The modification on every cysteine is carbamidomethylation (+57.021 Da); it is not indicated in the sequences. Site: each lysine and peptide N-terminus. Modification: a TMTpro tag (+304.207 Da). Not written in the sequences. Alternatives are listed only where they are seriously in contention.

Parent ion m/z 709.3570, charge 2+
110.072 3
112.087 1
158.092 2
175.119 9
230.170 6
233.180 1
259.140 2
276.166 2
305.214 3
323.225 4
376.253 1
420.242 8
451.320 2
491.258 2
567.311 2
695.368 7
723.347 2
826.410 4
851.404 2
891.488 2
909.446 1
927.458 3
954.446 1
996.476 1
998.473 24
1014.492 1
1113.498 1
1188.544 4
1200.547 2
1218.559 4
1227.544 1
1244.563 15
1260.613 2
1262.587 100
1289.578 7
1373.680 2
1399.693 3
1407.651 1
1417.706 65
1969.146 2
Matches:
* DFQMTSQTR | 99%
Mods: only the fixed ones; Theoretical neutral mass: 1416.6992 Da; Taxon: Python bivittatus
Assigned peaks:
110.072 3 unassigned
112.087 1 immonium R-17
158.092 2 y1-17
175.119 9 y1
230.170 6 unassigned
233.180 1 unassigned
259.140 2 y2-17
276.166 2 y2
305.214 3 tag ion
323.225 4 unassigned
376.253 1 unassigned
420.242 8 b1
451.320 2 unassigned
491.258 2 y4
567.311 2 b2
695.368 7 b3
723.347 2 y6
826.410 4 b4
851.404 2 y7
891.488 2 unassigned
909.446 1 b5-18
927.458 3 b5
954.446 1 unassigned
996.476 1 b6-18
998.473 24 y8
1014.492 1 b6
1113.498 1 unassigned
1188.544 4 unassigned
1200.547 2 unassigned
1218.559 4 unassigned
1227.544 1 unassigned
1244.563 15 unassigned
1260.613 2 unassigned
1262.587 100 unassigned
1289.578 7 unassigned
1373.680 2 unassigned
1399.693 3 unassigned
1407.651 1 unassigned
1417.706 65 parent
1969.146 2 unassigned

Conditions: Sample from Python bivittatus. Enzymatic digestion was performed using trypsin. Acquisition was done on Q Exactive HF-X. The peak lists were processed by MaxQuant, which moves fragments of known charge to their 1+ m/z.